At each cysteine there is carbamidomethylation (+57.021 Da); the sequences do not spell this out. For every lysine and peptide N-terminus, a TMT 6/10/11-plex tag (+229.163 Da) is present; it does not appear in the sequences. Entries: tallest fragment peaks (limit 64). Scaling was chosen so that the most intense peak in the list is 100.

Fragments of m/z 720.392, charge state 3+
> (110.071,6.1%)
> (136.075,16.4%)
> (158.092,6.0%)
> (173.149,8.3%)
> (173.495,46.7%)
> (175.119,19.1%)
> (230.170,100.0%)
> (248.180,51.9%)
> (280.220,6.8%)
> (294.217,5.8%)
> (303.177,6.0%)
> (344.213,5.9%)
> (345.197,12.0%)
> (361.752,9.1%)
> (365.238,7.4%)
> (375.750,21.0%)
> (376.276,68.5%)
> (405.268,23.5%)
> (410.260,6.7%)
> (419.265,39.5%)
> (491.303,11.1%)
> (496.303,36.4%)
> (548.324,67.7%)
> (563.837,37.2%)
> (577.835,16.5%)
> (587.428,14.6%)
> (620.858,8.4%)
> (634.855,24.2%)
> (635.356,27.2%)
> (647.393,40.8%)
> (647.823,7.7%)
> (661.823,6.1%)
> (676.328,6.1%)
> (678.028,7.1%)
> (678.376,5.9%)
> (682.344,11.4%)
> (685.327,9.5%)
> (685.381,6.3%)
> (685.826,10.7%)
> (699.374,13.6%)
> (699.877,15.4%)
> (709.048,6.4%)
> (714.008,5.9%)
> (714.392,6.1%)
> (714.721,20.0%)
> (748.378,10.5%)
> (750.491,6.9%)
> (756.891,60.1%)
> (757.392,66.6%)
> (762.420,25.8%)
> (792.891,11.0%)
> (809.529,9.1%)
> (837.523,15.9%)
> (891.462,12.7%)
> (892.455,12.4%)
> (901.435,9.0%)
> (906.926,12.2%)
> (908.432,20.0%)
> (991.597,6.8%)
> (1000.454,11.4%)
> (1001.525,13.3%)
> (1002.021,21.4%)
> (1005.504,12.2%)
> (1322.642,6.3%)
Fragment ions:
376.28  y1+
491.30  y2+
548.32  y3+
647.39  y4+
762.42  y5+
891.46  y6+
1005.50  y7+
1322.64  y10+
661.82  y10++
587.43  b1+
294.22  b1++
750.49  b2+
375.75  b2++
837.52  b3+
419.27  b3++
991.60  b5+
496.30  b5++
577.84  b6++
634.86  b7++
699.37  b8++
756.89  b9++
892.46  b12++
410.26  b3-H2O++
748.38  b9-NH3++
809.53  a3+
714.39  p-H2O+++
714.72  p-NH3+++
136.08  imm(Y)
230.17  tag ion
635.36  b7++ isotope
699.88  b8++ isotope
757.39  b9++ isotope
Candidate sequences: {"KYSPGYNEDVGDK": "99%"}
Modifications: only the fixed ones
Explained intensity: 65%
Bond coverage: 11 of 12
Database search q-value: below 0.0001
Observed mass: 2158.154 Da
Residues the ladder does not order: P4-G5

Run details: The specimen is from Sus scrofa domesticus. The sample: strain: Large White; material: myocardial tissue. The digestion used trypsin. Data were collected with HCD fragmentation on Orbitrap Fusion.